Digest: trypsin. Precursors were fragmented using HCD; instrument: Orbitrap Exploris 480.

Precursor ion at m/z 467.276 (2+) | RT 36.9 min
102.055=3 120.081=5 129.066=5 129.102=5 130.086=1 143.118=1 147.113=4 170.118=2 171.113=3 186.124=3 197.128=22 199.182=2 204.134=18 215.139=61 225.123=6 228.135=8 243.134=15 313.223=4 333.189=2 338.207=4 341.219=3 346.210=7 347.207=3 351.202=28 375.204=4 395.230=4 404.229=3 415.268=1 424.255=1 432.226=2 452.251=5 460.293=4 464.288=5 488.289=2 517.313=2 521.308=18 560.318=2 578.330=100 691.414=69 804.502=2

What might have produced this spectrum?
EILGGLFGK (very strong)

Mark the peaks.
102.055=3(a1) 120.081=5(imm. F) 129.066=5(n/a) 129.102=5(y1-H2O) 130.086=1(y1-NH3) 143.118=1(internal-LG-CO) 147.113=4(y1) 170.118=2(n/a) 171.113=3(internal-LG) 186.124=3(y2-H2O) 197.128=22(n/a) 199.182=2(n/a) 204.134=18(y2) 215.139=61(a2) 225.123=6(b2-H2O) 228.135=8(internal-LGG) 243.134=15(b2) 313.223=4(n/a) 333.189=2(n/a) 338.207=4(b3-H2O) 341.219=3(internal-ILGG) 346.210=7(y7²⁺) 347.207=3(n/a) 351.202=28(y3) 375.204=4(internal-GGLF) 395.230=4(b4-H2O) 404.229=3(n/a) 415.268=1(n/a) 424.255=1(n/a) 432.226=2(n/a) 452.251=5(b5-H2O) 460.293=4(n/a) 464.288=5(y4) 488.289=2(n/a) 517.313=2(n/a) 521.308=18(y5) 560.318=2(n/a) 578.330=100(y6) 691.414=69(y7) 804.502=2(y8)

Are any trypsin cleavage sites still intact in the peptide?
No, none.

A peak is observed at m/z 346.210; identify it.
The ion y7²⁺ accounts for m/z 346.210: the last 7 residues (LGGLFGK), charge 2+.

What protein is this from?
Putative outer membrane protein (Celly_1932, F0RD54, Cellulophaga lytica), residues 892 to 900.